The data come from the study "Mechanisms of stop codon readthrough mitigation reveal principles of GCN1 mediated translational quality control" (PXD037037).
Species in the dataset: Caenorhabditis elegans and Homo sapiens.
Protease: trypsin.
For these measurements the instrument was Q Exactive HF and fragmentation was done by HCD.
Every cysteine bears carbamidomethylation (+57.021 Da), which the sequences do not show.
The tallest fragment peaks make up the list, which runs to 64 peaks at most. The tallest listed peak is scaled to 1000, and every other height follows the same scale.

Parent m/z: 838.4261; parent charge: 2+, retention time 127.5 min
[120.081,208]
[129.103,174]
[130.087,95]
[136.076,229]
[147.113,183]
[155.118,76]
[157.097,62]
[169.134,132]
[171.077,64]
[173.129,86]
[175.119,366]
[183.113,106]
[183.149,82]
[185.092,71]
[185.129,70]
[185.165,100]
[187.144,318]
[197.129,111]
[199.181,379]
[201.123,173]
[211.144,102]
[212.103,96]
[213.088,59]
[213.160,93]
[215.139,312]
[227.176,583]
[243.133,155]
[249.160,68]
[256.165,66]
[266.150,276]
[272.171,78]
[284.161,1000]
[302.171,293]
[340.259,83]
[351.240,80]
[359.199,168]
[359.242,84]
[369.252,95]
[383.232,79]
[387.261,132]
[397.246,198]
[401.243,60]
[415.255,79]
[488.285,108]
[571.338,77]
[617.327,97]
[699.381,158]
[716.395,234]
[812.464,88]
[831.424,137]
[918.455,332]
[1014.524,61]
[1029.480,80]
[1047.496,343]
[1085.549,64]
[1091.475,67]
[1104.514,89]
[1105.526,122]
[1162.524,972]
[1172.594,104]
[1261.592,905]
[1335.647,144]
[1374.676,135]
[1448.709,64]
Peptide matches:
  LSTIVDESDVEEALR [99%]
Calculated mass: 1674.8312 Da
Error: +3.8 ppm
Backbone bonds with an ion: 12 of 14
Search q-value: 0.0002
From protein: DNA replication licensing factor MCM7 (mcm-7, O16297)
Protein positions: 631-645
Organism: Caenorhabditis elegans
Observed mass: 1674.838 Da
Residues the ladder does not order: L1-S2, A13-L14
Labelled peaks:
[120.081,208] = unknown
[129.103,174] = unknown
[130.087,95] = unknown
[136.076,229] = unknown
[147.113,183] = unknown
[155.118,76] = unknown
[157.097,62] = unknown
[169.134,132] = unknown
[171.077,64] = unknown
[173.129,86] = a2
[175.119,366] = y1
[183.113,106] = b2-18
[183.149,82] = unknown
[185.092,71] = unknown
[185.129,70] = internal-AL
[185.165,100] = internal-IV-28
[187.144,318] = internal-TI-28
[197.129,111] = internal-TI-18
[199.181,379] = unknown
[201.123,173] = b2
[211.144,102] = unknown
[212.103,96] = unknown
[213.088,59] = unknown
[213.160,93] = internal-IV
[215.139,312] = internal-TI
[227.176,583] = unknown
[243.133,155] = unknown
[249.160,68] = unknown
[256.165,66] = unknown
[266.150,276] = unknown
[272.171,78] = unknown
[284.161,1000] = b3-18
[302.171,293] = b3
[340.259,83] = unknown
[351.240,80] = unknown
[359.199,168] = unknown
[359.242,84] = y3
[369.252,95] = unknown
[383.232,79] = unknown
[387.261,132] = a4
[397.246,198] = b4-18
[401.243,60] = internal-STIV
[415.255,79] = b4
[488.285,108] = y4
[571.338,77] = unknown
[617.327,97] = y5
[699.381,158] = unknown
[716.395,234] = y6
[812.464,88] = unknown
[831.424,137] = y7
[918.455,332] = y8
[1014.524,61] = unknown
[1029.480,80] = y9-18
[1047.496,343] = y9
[1085.549,64] = unknown
[1091.475,67] = unknown
[1104.514,89] = unknown
[1105.526,122] = unknown
[1162.524,972] = y10
[1172.594,104] = unknown
[1261.592,905] = y11
[1335.647,144] = unknown
[1374.676,135] = y12
[1448.709,64] = unknown